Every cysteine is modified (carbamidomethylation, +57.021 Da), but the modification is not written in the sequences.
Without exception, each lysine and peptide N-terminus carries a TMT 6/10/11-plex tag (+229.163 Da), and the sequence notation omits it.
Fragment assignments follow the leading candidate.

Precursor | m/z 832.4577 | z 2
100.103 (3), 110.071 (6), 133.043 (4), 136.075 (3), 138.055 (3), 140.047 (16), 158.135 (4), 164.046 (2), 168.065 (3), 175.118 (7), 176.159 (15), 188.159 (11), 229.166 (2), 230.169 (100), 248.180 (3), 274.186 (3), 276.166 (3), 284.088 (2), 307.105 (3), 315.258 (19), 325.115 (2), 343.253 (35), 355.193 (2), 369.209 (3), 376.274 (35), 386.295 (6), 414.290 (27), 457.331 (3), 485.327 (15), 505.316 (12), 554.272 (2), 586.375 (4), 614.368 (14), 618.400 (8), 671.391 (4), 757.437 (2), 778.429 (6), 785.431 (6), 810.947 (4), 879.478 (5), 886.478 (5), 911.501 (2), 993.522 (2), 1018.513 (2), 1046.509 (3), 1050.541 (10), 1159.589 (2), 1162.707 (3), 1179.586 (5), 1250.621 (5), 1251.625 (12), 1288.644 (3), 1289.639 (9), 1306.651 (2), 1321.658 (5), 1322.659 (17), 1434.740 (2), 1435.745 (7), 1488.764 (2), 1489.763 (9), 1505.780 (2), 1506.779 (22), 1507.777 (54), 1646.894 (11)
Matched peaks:
m/z 376.274: y1 +K
m/z 505.316: y2 +E
m/z 618.400: y3 +L
m/z 778.429: y4 +C
m/z 879.478: y5 +T
m/z 993.522: y6 +N
m/z 1050.541: y7 +G
m/z 1179.586: y8 +E
m/z 1250.621: y9 +A
m/z 1321.658: y10 +A
m/z 343.253: b1 +L
m/z 414.290: b2 +A
m/z 485.327: b3 +A
m/z 614.368: b4 +E
m/z 671.391: b5 +G
m/z 785.431: b6 +N
m/z 886.478: b7 +T
m/z 1046.509: b8 +C
m/z 1159.589: b9 +L
m/z 1288.644: b10 +E
m/z 315.258: a1
m/z 386.295: a2
m/z 457.331: a3
m/z 586.375: a4
m/z 757.437: a6
m/z 1018.513: a8
m/z 133.043: imm. C(cam)
m/z 230.169: tag ion
Top hit: LAAEGNTCLEK
Confidence: firm
Mods: only the fixed ones
Chemical formula: C65[13C]8H124N16[15N]2O23S
Precursor mass error: -0.5 ppm
Backbone bonds with an ion: 10 of 10
Residues the ladder does not order: none

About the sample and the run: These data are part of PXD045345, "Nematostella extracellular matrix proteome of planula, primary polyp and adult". The biological source of the sample is Nematostella vectensis. Recorded for this sample: material: decellularized mesoglea (extracellular matrix). enzyme=trypsin. Data were collected on Q Exactive.